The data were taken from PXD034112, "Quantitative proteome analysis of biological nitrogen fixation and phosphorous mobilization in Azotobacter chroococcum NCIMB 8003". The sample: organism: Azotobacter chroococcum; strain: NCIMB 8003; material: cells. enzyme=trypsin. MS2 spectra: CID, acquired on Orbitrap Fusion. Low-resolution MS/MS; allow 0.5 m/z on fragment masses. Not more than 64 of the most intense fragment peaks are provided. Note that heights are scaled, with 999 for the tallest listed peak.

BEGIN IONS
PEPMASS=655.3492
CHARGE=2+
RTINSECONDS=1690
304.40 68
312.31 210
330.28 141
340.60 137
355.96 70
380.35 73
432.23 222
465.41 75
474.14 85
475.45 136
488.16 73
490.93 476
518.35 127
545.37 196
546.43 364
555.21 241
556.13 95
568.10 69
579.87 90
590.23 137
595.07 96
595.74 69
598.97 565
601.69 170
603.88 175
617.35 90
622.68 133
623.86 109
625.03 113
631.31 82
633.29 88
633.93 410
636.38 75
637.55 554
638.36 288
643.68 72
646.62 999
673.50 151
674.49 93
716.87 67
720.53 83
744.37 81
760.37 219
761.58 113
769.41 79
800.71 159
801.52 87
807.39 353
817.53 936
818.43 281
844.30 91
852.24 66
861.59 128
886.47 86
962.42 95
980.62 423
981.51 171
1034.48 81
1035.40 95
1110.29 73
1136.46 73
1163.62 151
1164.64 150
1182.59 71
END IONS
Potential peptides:
1. LSEYGSQLREK	very strong
PTMs: none
Elemental formula: C56H92N16O20
Calculated monoisotopic mass: 1308.6674 Da
Intensity explained: 56%
Bond coverage: 9 of 10
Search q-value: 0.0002
Residues the ladder does not order: S2-E3
Assignments: [(432.23, "y3"), (545.37, "y4"), (673.50, "y5"), (760.37, "y6"), (817.53, "y7"), (980.62, "y8"), (490.93, "y8++"), (598.97, "y10++"), (330.28, "b3"), (637.55, "b6"), (1034.48, "b9"), (1163.62, "b10"), (546.43, "y9-H2O++"), (312.31, "b3-H2O"), (465.41, "a4"), (646.62, "precursor-H2O++"), (638.36, "b6 13C"), (818.43, "y7 13C"), (981.51, "y8 13C")]